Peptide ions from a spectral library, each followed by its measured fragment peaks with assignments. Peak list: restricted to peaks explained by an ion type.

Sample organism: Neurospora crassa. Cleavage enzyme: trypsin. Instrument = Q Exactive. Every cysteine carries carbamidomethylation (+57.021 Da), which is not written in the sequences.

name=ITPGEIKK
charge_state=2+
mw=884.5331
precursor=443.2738
129.103 (int. 999) "y1-H2O"
187.145 (int. 741) "a2"
671.410 (int. 714) "y6"
284.125 (int. 659) "int PGE"
130.087 (int. 630) "y1-NH3"
336.209 (int. 372) "y6²⁺"
397.208 (int. 355) "int PGEI"
147.113 (int. 315) "y1"
215.139 (int. 276) "b2"
369.214 (int. 260) "b4"
574.358 (int. 257) "y5"
275.208 (int. 209) "y2"
388.292 (int. 109) "y3"
525.300 (int. 100) "int PGEIK"
300.156 (int. 77) "int GEI"
257.197 (int. 44) "y2-H2O"
Assignment confidence: 0.99

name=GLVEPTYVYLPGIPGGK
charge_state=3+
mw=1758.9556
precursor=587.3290
358.210 (int. 999) "y4"
136.076 (int. 838) "imm Y"
625.369 (int. 457) "y7"
143.118 (int. 314) "a2"
129.103 (int. 281) "y1-H2O"
313.188 (int. 237) "y7²⁺"
147.113 (int. 232) "y1"
171.113 (int. 173) "b2"
261.158 (int. 171) "y3"
130.086 (int. 146) "y1-NH3"
204.135 (int. 126) "y2"
461.239 (int. 105) "int PTYV"
528.315 (int. 99) "y6"
362.172 (int. 97) "int PTY"
268.167 (int. 93) "int LPG"
340.201 (int. 68) "y4-H2O"
344.162 (int. 43) "int PTY-H2O"
270.182 (int. 41) "b3"
212.103 (int. 38) "int PGG"
Assignment confidence: 0.99